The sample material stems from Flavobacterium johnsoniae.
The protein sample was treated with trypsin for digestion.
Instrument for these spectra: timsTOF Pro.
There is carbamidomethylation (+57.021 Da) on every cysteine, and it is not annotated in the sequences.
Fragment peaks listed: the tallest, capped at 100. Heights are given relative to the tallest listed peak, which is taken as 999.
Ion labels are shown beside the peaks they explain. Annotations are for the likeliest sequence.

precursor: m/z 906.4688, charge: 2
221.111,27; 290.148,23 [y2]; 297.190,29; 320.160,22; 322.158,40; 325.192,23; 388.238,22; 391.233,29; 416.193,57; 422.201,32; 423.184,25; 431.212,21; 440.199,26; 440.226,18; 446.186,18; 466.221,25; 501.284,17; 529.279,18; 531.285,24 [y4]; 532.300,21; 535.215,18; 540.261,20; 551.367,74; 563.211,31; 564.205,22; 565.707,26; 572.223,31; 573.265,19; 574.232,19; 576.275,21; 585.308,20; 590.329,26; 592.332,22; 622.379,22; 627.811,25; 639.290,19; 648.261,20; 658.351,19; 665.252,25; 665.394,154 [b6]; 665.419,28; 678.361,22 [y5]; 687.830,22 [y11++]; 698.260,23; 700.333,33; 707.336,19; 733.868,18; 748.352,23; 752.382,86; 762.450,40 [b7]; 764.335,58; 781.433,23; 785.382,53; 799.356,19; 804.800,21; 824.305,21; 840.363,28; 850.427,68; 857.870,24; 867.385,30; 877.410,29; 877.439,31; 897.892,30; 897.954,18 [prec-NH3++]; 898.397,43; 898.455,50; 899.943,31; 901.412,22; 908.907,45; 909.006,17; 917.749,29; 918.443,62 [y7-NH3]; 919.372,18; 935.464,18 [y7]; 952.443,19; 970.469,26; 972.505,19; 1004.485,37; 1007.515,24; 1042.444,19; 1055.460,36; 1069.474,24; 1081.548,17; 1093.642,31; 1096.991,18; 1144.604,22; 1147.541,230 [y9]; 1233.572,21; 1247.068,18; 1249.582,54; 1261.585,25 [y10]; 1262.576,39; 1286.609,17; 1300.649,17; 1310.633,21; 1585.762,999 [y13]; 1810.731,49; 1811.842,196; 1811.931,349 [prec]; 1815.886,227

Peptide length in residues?
The peptide has 15 residues.

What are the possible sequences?
#1 ILPNLNPDEQFQLDR	0.99